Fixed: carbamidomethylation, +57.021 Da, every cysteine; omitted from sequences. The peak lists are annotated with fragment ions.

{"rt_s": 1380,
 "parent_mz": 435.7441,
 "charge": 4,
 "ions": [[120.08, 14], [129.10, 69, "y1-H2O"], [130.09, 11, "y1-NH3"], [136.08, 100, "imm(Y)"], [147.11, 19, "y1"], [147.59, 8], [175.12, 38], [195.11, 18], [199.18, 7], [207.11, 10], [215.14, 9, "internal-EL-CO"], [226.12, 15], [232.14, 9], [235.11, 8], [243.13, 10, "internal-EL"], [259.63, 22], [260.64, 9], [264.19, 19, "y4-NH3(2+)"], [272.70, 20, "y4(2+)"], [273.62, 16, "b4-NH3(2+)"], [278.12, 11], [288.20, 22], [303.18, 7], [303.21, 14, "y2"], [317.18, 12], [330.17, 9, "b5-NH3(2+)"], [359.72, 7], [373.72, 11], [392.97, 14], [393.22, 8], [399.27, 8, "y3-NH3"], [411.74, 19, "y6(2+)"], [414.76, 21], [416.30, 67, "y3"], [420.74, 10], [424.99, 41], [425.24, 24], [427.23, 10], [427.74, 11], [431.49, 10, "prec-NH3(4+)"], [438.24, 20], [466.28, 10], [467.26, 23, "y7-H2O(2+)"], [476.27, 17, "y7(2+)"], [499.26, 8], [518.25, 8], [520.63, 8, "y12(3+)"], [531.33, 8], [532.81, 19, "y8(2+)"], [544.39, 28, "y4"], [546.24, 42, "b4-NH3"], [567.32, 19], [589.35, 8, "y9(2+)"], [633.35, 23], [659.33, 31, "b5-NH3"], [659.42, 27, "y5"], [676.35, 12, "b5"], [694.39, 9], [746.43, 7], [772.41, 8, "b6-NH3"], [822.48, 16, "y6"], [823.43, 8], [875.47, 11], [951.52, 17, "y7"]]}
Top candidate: (+43.01)-HRPELIEYDKLRK [99%]
Modifications: carbamylation on the N-terminus
Cleavages seen: 10 of 12
Source protein: Alpha-actinin-4 (ACTN4, O43707)
Protein positions: 205-217
Species: Homo sapiens
Measured neutral mass: 1738.947 Da

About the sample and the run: The material is from Homo sapiens. Sample conditions: clinical group: histologically normal; time: adult; material: natural killer cells; extract: basic reversed-phase peptide fractionation; method: basic reversed-phase fractionation, LTQ Orbitrap Elite; fraction: 26. Cleavage enzyme: trypsin. Spectra were acquired by HCD fragmentation.